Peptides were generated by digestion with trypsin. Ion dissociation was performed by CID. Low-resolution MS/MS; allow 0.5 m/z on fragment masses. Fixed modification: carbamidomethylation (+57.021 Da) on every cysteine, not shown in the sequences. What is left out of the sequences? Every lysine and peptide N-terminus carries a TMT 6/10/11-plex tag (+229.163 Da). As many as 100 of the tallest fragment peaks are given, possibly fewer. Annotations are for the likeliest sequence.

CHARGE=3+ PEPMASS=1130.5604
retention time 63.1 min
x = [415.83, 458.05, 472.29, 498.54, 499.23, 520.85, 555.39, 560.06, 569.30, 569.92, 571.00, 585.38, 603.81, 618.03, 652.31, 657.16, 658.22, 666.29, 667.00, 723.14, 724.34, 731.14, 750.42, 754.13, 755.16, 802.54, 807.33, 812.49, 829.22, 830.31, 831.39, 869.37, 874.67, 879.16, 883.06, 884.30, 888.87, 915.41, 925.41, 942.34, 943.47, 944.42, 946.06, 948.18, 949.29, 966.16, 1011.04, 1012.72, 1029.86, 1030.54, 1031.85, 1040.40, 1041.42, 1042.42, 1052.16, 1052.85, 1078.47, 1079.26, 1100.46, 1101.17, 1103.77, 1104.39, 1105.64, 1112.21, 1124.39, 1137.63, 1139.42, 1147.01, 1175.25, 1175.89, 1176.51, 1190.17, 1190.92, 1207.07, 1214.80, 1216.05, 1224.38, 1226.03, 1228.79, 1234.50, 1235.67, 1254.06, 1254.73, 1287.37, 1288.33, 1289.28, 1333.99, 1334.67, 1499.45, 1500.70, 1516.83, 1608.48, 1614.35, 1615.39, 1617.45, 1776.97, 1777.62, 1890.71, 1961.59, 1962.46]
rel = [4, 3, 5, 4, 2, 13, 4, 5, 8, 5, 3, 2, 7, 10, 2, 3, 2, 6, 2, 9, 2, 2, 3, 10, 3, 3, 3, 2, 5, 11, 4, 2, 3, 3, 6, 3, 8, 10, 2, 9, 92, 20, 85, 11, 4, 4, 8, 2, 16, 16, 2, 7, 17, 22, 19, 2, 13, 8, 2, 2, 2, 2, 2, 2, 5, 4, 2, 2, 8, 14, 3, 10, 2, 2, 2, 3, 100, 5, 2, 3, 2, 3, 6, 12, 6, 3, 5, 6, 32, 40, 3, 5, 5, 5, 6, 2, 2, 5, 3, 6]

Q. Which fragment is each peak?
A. 723.14 -> y5, 883.06 -> y6 +C, 1287.37 -> y9 +YIQ, 1499.45 -> y11 +PD, 1777.62 -> y13 +YD, 1961.59 -> y15 +PS, 1029.86 -> y16++ +P, 1078.47 -> y17++ +P, 1175.89 -> y19++ +PP, 1224.38 -> y20++ +P, 830.31 -> b4, 943.47 -> b5 +L, 472.29 -> b5++, 1040.40 -> b6 +P, 520.85 -> b6++, 1137.63 -> b7 +P, 569.30 -> b7++, 1234.50 -> b8 +P, 618.03 -> b8++, 666.29 -> b9++ +P, 888.87 -> b13++, 946.06 -> b14++ +D, 1052.16 -> b16++ +PD, 1190.17 -> b18++ +YI, 1254.06 -> b19++ +Q, 1333.99 -> b20++ +C, 915.41 -> a5, 724.34 -> y5 13C, 831.39 -> b4 13C, 944.42 -> b5 13C, 1235.67 -> b8 13C, 1288.33 -> y9 13C

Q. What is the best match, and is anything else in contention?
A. EGGKLPPPPPPSYDPDYIQCPYCQR (prob. 99%)

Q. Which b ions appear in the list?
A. b4, b5, b6, b7, b8, b9, b13, b14, b16, b18, b19 and b20.

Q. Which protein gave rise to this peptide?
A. Zinc finger C2HC domain-containing protein 1A (Zc2hc1a, Q8BJH1), residues 103 to 127.